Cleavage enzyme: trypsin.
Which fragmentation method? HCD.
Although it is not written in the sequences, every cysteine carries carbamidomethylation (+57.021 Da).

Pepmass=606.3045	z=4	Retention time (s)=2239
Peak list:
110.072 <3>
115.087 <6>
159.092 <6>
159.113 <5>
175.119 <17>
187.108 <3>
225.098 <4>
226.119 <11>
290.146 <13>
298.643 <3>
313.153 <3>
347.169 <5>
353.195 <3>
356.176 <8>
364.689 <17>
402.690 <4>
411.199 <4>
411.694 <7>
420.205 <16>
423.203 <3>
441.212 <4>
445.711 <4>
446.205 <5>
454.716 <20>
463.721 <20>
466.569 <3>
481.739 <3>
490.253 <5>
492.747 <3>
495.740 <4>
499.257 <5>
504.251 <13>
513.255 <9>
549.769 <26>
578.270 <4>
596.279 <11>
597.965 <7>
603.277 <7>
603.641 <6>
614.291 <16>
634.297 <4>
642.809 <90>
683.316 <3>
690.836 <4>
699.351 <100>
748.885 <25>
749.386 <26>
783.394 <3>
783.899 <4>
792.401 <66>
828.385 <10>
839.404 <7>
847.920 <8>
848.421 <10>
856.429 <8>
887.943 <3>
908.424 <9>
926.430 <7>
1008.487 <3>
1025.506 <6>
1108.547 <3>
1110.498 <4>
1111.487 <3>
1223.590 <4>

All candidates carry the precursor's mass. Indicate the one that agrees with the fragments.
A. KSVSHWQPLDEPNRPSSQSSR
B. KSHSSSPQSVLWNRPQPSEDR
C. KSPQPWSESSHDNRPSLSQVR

B, sequence KSHSSSPQSVLWNRPQPSEDR. Ion matches (b and y): 1 for A, 22 for B and 1 for C.

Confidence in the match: 99%
Assignments: immonium H 110.072, immonium W 159.092, int. SV-CO 159.113, y1 175.119, int. SV 187.108, int. SH 225.098, int. PQ 226.119, y2 290.146, b6-H2O^2+ 298.643, int. SPQ 313.153, b7-H2O^2+ 347.169, b3 353.195, b7^2+ 356.176, b8-H2O^2+ 411.199, b8-NH3^2+ 411.694, b8^2+ 420.205, b4-NH3 423.203, b9-H2O^2+ 454.716, b9^2+ 463.721, y11^3+ 466.569, y8^2+ 492.747, b10-H2O^2+ 504.251, b10^2+ 513.255, y9^2+ 549.769, b6-H2O 596.279, y5 603.277, y15^3+ 603.641, b6 614.291, y10-NH3^2+ 634.297, y10^2+ 642.809, y11-NH3^2+ 690.836, y11^2+ 699.351, y12^2+ 748.885, y12^2+ 13C 749.386, y13-H2O^2+ 783.394, y13-H2O^2+ 13C 783.899, y13^2+ 792.401, y7 828.385, b8 839.404, y14-NH3^2+ 847.920, y14-NH3^2+ 13C 848.421, y14^2+ 856.429, b9-H2O 908.424, b9 926.430, b10 1025.506